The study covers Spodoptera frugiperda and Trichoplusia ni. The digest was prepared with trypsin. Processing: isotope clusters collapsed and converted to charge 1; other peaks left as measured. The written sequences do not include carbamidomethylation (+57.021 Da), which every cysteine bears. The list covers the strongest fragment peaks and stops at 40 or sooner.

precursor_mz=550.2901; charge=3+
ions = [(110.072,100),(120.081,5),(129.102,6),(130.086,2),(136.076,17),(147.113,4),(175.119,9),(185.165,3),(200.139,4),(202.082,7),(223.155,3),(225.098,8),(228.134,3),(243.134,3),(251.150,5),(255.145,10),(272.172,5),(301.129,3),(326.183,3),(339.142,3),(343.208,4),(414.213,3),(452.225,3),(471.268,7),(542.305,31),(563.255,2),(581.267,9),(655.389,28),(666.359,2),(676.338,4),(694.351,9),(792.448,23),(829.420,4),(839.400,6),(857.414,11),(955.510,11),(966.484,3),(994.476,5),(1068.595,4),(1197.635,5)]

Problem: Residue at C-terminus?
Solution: Arginine, symbol R.

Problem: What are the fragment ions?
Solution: [(175.119, "y1"), (272.172, "y2"), (343.208, "y3"), (471.268, "y4"), (542.305, "y5"), (655.389, "y6"), (792.448, "y7"), (955.510, "y8"), (1068.595, "y9"), (1197.635, "y10"), (225.098, "b2"), (339.142, "b3"), (452.225, "b4"), (581.267, "b5"), (694.351, "b6"), (857.414, "b7"), (994.476, "b8"), (255.145, "y2-17"), (326.183, "y3-17"), (563.255, "b5-18"), (676.338, "b6-18"), (839.400, "b7-18"), (666.359, "a6"), (829.420, "a7"), (966.484, "a8"), (200.139, "int. NI-28"), (202.082, "int. SN"), (223.155, "int. HL-28"), (228.134, "int. NI"), (243.134, "int. IE"), (251.150, "int. HL"), (301.129, "int. YH"), (414.213, "int. LYH"), (110.072, "imm(H)"), (136.076, "imm(Y)")]

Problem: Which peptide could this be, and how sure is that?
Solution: HSNIELYHLAQAPR (0.99)

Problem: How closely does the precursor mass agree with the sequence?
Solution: +0.2 ppm, based on a calculated m/z of 550.2900.

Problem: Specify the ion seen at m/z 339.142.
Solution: The identity of the m/z 339.142 peak is b3: the first 3 residues (HSN), charge 1+.

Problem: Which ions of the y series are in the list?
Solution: y1, y2, y3, y4, y5, y6, y7, y8, y9 and y10.

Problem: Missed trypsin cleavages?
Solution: It has none.